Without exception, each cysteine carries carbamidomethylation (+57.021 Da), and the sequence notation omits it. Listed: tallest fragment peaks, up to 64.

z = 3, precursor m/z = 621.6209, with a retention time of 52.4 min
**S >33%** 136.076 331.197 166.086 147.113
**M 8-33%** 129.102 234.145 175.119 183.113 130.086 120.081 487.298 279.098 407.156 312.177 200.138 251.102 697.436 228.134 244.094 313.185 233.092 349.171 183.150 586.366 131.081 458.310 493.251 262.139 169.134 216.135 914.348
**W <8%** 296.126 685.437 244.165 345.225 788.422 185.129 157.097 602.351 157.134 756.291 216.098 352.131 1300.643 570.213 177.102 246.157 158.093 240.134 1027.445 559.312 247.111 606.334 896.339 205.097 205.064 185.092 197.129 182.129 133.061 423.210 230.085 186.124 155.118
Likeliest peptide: YDQVGGGCTHWGTIPSK
Reliability: 90%
Molecular formula: C81H119N23O26S; Calculated monoisotopic mass: 1861.8417 Da; Intensity explained: 50%; Backbone bonds with an ion: 6 of 16; Protein: Soluble pyridine nucleotide transhydrogenase (sthA, B4F1H1); Measured neutral mass: 1861.841 Da
Annotated peaks: [(136.076, "imm. Y"), (331.197, "y3"), (147.113, "y1"), (129.102, "y1-H2O"), (234.145, "y2"), (130.086, "y1-NH3"), (279.098, "b2"), (407.156, "b3"), (200.138, "internal-QV-CO"), (251.102, "a2"), (228.134, "internal-QV"), (244.094, "internal-DQ"), (313.185, "y3-H2O"), (216.135, "y2-H2O"), (157.097, "y3-H2O^2+"), (602.351, "y6"), (216.098, "internal-DQ-CO"), (185.092, "internal-PS")]

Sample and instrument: Species in the dataset: Candida albicans and Proteus mirabilis HI4320. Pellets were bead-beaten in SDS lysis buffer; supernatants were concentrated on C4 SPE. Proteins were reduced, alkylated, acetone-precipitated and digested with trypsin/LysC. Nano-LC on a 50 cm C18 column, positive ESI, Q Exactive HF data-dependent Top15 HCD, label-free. Sample conditions: strain: HI4320; medium: KBM cell culture medium; treatment: none (unconditioned medium); time: 5 h. The proteins underwent trypsin digestion. The data come from Q Exactive HF.